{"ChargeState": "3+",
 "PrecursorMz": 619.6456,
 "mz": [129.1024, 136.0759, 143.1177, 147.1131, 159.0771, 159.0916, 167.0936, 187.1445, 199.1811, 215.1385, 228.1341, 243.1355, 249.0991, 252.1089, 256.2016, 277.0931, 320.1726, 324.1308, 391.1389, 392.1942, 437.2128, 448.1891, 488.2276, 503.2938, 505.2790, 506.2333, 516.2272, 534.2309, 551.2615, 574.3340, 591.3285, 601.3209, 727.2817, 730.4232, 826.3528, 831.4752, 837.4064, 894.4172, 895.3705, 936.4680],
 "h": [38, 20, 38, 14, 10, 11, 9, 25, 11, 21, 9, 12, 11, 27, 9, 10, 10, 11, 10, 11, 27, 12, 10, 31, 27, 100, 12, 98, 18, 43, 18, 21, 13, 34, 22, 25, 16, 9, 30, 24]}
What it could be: not identified
Neutral mass: 1855.915 Da

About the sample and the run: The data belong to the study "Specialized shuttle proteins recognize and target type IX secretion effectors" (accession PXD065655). Sample organism: Flavobacterium johnsoniae. Sample conditions: strain: CJ1827 (streptomycin-resistant derivative of ATCC 17061); material: cell lysate; medium: Casitone Yeast Extract (CYE); extract: anti-GFP co-immunoprecipitation after DSSO cross-linking. Cleaved with trypsin. Instrument | Q Exactive Plus. Fragment peaks have been charge-reduced to 1+ wherever their charge could be determined.